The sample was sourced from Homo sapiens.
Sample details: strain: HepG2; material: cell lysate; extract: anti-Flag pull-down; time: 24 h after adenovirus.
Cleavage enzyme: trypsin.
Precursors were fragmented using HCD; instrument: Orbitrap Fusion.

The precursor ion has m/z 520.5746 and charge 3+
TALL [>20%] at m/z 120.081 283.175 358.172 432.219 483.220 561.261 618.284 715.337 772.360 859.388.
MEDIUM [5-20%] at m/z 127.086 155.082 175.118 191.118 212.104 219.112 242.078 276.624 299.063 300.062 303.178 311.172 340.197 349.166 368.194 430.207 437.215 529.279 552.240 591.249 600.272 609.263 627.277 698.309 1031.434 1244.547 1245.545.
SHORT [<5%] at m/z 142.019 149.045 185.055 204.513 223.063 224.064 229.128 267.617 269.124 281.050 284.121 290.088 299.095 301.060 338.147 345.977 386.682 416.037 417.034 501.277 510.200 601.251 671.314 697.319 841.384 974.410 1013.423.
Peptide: FAPGGVGDSGPGEEQR - 99%
Precursor mass error: +0.5 ppm | Share of listed intensity explained: 78% | Organism: Homo sapiens | Neutral mass: 1558.702 Da | Residues the ladder does not order: F1-A2
Interpreted peaks:
  175.118 y1
  303.178 y2
  432.219 y3
  561.261 y4
  618.284 y5
  715.337 y6
  358.172 y6++
  772.360 y7
  386.682 y7++
  859.388 y8
  974.410 y9
  1031.434 y10
  1244.547 y13
  219.112 b2
  430.207 b5
  529.279 b6
  600.272 y5-H2O
  601.251 y5-NH3
  697.319 y6-H2O
  698.309 y6-NH3
  349.166 y6-H2O++
  841.384 y8-H2O
  1013.423 y10-H2O
  191.118 a2
  501.277 a6
  127.086 int. PG-CO
  155.082 int. PG
  212.104 int. PGG
  284.121 int. PGE
  311.172 int. PGGV
  368.194 int. PGGVG
  483.220 int. PGGVGD
  120.081 imm(F)
  1245.545 y13 M+1